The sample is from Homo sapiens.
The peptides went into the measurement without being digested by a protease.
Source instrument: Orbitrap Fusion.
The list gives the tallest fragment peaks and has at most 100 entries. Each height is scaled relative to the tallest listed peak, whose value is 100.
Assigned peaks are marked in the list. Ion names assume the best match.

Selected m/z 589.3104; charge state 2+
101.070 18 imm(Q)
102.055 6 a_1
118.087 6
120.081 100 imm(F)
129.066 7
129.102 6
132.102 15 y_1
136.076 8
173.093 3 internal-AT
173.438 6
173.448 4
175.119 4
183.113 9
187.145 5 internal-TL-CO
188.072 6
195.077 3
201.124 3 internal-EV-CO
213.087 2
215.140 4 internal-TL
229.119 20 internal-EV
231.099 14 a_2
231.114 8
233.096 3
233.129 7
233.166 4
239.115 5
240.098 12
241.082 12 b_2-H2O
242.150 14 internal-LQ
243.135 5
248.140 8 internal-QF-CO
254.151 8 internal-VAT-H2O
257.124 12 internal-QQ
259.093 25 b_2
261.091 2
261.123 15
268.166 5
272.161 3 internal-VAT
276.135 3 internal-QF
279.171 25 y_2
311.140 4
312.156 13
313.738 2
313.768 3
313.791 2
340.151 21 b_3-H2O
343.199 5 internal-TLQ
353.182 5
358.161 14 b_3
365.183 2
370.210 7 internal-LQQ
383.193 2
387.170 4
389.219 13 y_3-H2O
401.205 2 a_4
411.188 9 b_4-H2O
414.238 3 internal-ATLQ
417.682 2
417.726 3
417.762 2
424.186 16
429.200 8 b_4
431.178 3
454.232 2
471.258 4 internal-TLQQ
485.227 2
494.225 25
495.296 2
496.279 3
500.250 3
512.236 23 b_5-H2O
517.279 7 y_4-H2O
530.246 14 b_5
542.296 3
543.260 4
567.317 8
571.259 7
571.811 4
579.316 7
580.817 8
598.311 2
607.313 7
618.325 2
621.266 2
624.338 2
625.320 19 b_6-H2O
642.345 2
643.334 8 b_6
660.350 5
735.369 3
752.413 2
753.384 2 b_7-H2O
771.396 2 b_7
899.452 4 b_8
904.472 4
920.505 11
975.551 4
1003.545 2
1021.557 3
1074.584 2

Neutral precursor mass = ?
1176.606 Da, which is the difference m/z − 1.00728 multiplied by 2.

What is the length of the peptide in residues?
Residue count: 10.

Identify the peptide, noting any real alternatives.
EEVATLQQFL
Chance of being right: 99%

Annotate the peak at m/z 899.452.
m/z: 899.452 | Ion: b_8 | Description: the first 8 residues (EEVATLQQ), charge 1+

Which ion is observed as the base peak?
What appears at m/z 120.081 is imm(F), namely the immonium ion of phenylalanine.

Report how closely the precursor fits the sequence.
Error in ppm: +3.0 (calculated m/z 589.3086).